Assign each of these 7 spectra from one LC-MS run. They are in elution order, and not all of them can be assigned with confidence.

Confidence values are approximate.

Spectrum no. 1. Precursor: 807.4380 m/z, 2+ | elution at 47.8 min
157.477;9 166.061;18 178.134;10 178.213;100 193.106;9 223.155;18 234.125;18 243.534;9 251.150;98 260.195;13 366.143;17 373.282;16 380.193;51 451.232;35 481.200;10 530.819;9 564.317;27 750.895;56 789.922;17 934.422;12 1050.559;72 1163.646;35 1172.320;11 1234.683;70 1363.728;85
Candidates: {"LHEAIC(+57.02)SSTK(+114.04)LLK": "98%"}
Theoretical neutral mass: 1612.8607 Da
Protein's organism: Homo sapiens
Explained peaks:
157.477;9[?] 166.061;18[?] 178.134;10[?] 178.213;100[?] 193.106;9[?] 223.155;18[a2] 234.125;18[?] 243.534;9[?] 251.150;98[b2] 260.195;13[y2] 366.143;17[?] 373.282;16[y3] 380.193;51[b3] 451.232;35[b4] 481.200;10[?] 530.819;9[?] 564.317;27[b5] 750.895;56[y12++] 789.922;17[?] 934.422;12[?] 1050.559;72[y8] 1163.646;35[y9] 1172.320;11[?] 1234.683;70[y10] 1363.728;85[y11]

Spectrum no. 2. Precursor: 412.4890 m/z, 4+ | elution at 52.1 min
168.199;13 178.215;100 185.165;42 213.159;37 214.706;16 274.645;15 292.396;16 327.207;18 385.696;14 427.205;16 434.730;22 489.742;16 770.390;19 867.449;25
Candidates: {"LVIVNLQPTK(+114.04)HDR": "90%"}
Theoretical neutral mass: 1645.9264 Da
Protein's organism: Homo sapiens
Explained peaks:
168.199;13[?] 178.215;100[?] 185.165;42[a2] 213.159;37[b2] 214.706;16[?] 274.645;15[?] 292.396;16[?] 327.207;18[?] 385.696;14[y5++] 427.205;16[y3] 434.730;22[?] 489.742;16[y7-NH3++] 770.390;19[y5] 867.449;25[y6]

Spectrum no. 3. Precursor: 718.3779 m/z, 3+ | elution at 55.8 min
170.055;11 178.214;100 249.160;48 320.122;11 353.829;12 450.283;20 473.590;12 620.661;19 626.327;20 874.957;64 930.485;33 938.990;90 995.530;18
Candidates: {"YLQSVRPLMK(+114.04)EEDFKR": "85%"}
Theoretical neutral mass: 2152.1099 Da
Protein's organism: Homo sapiens
Explained peaks:
170.055;11[?] 178.214;100[?] 249.160;48[a2] 320.122;11[?] 353.829;12[?] 450.283;20[y3] 473.590;12[?] 620.661;19[?] 626.327;20[y14+++] 874.957;64[y13++] 930.485;33[y14-NH3++] 938.990;90[y14++] 995.530;18[y15++]

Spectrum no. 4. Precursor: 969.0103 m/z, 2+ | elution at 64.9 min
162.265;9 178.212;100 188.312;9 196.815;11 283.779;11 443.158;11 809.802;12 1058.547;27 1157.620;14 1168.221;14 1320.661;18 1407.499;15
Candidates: {"NLFK(+114.04)YVGETQPTGQIK": "60%"}
Explained peaks:
162.265;9[?] 178.212;100[?] 188.312;9[?] 196.815;11[?] 283.779;11[?] 443.158;11[?] 809.802;12[?] 1058.547;27[y10] 1157.620;14[y11] 1168.221;14[?] 1320.661;18[y12] 1407.499;15[?]

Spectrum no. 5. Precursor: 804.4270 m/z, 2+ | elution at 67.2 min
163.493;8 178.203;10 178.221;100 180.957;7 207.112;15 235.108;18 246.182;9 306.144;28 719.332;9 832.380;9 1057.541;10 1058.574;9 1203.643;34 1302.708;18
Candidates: {"AYAVGDVEK(+114.04)MALVK": "90%"}
Theoretical neutral mass: 1606.8389 Da
Protein's organism: Homo sapiens
Explained peaks:
163.493;8[?] 178.203;10[?] 178.221;100[?] 180.957;7[?] 207.112;15[a2] 235.108;18[b2] 246.182;9[y2] 306.144;28[b3] 719.332;9[?] 832.380;9[?] 1057.541;10[?] 1058.574;9[?] 1203.643;34[y10] 1302.708;18[y11]

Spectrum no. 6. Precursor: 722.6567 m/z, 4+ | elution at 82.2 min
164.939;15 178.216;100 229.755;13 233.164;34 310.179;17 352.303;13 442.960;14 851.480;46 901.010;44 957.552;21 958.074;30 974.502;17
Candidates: {"FLTK(+114.04)GQNALVELQTQRPIALELYK": "60%"}
Explained peaks:
164.939;15[?] 178.216;100[?] 229.755;13[?] 233.164;34[a2] 310.179;17[y2] 352.303;13[?] 442.960;14[?] 851.480;46[y14++] 901.010;44[y15++] 957.552;21[y16++] 958.074;30[?] 974.502;17[b8]

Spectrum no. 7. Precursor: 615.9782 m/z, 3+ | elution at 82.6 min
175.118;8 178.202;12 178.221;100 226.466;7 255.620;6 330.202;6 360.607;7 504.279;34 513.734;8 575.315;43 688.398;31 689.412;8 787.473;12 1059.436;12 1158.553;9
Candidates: {"GGSGSVLQDEEVLASLER": "90%"}
Theoretical neutral mass: 1844.9116 Da
Protein's organism: Homo sapiens
Explained peaks:
175.118;8[y1] 178.202;12[?] 178.221;100[?] 226.466;7[?] 255.620;6[?] 330.202;6[?] 360.607;7[?] 504.279;34[y4] 513.734;8[?] 575.315;43[y5] 688.398;31[y6] 689.412;8[?] 787.473;12[y7] 1059.436;12[?] 1158.553;9[?]

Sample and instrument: Organism: Homo sapiens. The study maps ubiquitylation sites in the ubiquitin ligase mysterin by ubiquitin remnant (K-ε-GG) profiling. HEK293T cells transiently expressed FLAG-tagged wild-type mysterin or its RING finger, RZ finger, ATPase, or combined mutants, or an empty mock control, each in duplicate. Digest: trypsin. MS/MS on Orbitrap Fusion Lumos, fragmentation by HCD.